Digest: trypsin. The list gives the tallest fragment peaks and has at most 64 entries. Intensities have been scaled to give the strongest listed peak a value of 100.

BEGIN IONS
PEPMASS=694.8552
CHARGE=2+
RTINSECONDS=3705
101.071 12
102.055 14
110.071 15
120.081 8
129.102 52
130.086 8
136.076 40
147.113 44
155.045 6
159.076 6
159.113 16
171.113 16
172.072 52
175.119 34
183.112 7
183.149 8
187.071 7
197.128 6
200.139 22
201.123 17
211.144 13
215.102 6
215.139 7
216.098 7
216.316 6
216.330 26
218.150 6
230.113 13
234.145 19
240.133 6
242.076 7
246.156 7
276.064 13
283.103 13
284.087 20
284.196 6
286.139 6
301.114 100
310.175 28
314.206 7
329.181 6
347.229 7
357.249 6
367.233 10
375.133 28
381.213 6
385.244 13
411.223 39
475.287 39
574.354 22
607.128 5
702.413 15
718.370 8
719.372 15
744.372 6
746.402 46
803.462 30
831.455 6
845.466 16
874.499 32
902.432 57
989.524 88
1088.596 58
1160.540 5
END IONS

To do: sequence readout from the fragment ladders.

Converting the precursor at m/z 694.8552 (2+) to neutral mass gives 1387.696 Da.

The y series is read from the C-terminus and starts from water plus a proton (19.018):
y1 147.113: +128.095 = K
y2 234.145: +87.032 = S
y3 347.229: +113.084 = L/I
y(n) 475.287: +128.058 = maybe Q, or A + G; order not shown
y(n) 574.354: +99.067 = V
y(n) 702.413: +128.059 = Q
y(n) 803.462: +101.049 = T
y(n) 874.499: +71.037 = A
y(n) 989.524: +115.025 = D
y(n) 1088.596: +99.072 = V
Beyond the last y ion, up to the whole peptide (MH+): 300.11 = maybe H + Y, or N + W; order not shown

b ions read from the N-terminal end; the starting point is a proton (1.007):
b2 172.072: +171.065 = maybe G + N; order not shown
b3 301.114: +129.042 = E

Result: [171.065]EVDATQV[128.058]LSK, incomplete where a mass is shown. L stands for leucine or isoleucine, which have the same mass.

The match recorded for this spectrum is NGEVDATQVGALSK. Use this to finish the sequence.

171.065: NG, 171.064 by calculation
128.058: GA, 128.059 by calculation
Total: 1387.694 Da calculated, 1387.696 Da from the precursor.

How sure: very strong, 99%
Identified fragments: y1 (147.113) | y2 (234.145) | y3 (347.229) | y5 (475.287) | y6 (574.354) | y7 (702.413) | y8 (803.462) | y9 (874.499) | y10 (989.524) | y11 (1088.596) | b2 (172.072) | b3 (301.114) | y1-18 (129.102) | y1-17 (130.086) | b2-17 (155.045) | b3-18 (283.103) | b3-17 (284.087) | internal GE-28 (159.076) | internal LS-18 (183.112) | internal GE (187.071) | internal LS (201.123) | internal VD (215.102) | internal TQ (230.113) | internal GEV (286.139) | internal TQV (329.181) | immonium Q (101.071) | immonium E (102.055)